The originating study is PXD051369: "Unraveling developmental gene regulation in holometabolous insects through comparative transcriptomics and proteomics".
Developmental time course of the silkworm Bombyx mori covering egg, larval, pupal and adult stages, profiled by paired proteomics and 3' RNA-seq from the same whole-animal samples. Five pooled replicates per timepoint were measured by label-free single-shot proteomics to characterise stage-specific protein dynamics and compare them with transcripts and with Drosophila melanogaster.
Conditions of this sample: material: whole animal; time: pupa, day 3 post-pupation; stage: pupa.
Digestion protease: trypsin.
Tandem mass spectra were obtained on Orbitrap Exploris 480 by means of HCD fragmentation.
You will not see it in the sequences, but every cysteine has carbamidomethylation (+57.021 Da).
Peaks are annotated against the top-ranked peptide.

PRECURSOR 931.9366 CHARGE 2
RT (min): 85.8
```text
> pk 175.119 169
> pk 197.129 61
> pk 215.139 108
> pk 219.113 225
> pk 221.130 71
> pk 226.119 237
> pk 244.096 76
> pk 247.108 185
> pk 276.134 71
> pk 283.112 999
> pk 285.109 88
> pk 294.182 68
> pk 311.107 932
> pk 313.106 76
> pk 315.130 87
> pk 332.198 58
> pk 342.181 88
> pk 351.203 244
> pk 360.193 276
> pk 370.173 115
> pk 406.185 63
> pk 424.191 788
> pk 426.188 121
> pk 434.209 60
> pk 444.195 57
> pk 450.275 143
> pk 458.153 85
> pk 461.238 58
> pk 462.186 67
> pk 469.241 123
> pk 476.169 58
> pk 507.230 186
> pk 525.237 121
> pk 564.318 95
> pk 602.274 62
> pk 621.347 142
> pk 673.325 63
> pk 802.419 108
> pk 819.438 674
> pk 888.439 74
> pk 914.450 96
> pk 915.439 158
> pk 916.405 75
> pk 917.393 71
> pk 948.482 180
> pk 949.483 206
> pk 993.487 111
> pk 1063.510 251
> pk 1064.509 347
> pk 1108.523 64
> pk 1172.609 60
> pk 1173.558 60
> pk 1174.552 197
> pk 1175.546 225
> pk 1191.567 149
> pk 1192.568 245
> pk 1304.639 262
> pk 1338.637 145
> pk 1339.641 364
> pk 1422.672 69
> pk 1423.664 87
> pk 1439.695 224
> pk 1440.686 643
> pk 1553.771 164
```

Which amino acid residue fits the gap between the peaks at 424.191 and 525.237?
Gap: 101.046 | Match: threonine (T) | Residue mass: 101.048

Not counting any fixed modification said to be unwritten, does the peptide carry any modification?
Yes, this peptide has oxidation on M1.

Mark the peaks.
{"294.182": "y(2)+", "351.203": "y(3)+", "450.275": "y(4)+", "564.318": "y(5)+", "819.438": "y(8)+", "948.482": "y(9)+", "1063.510": "y(10)+", "1191.567": "y(11)+", "1338.637": "y(12)+", "1439.695": "y(13)+", "311.107": "b(2)+", "424.191": "b(3)+", "525.237": "b(4)+", "802.419": "y(8)-NH3+", "1173.558": "y(11)-H2O+", "1174.552": "y(11)-NH3+", "1422.672": "y(13)-NH3+", "247.108": "b(2)-CH4SO+", "360.193": "b(3)-CH4SO+", "406.185": "b(3)-H2O+", "461.238": "b(4)-CH4SO+", "507.230": "b(4)-H2O+", "283.112": "a(2)+", "197.129": "internal IT-H2O", "215.139": "internal IT", "244.096": "internal QD", "276.134": "internal FQ", "370.173": "internal PTGN", "469.241": "internal PTGNV", "949.483": "y(9)+ isotope", "1175.546": "y(11)-NH3+ isotope", "1423.664": "y(13)-NH3+ isotope"}

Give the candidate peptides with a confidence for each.
M[Oxidation]YITFQDEPTGNVGFK
ID confidence: near certain, 99%

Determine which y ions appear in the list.
y2, y3, y4, y5, y8, y9, y10, y11, y12 and y13.

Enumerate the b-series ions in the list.
b2, b3 and b4.

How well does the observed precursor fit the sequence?
The deviation from the calculated m/z of 931.9351 is +1.6 ppm.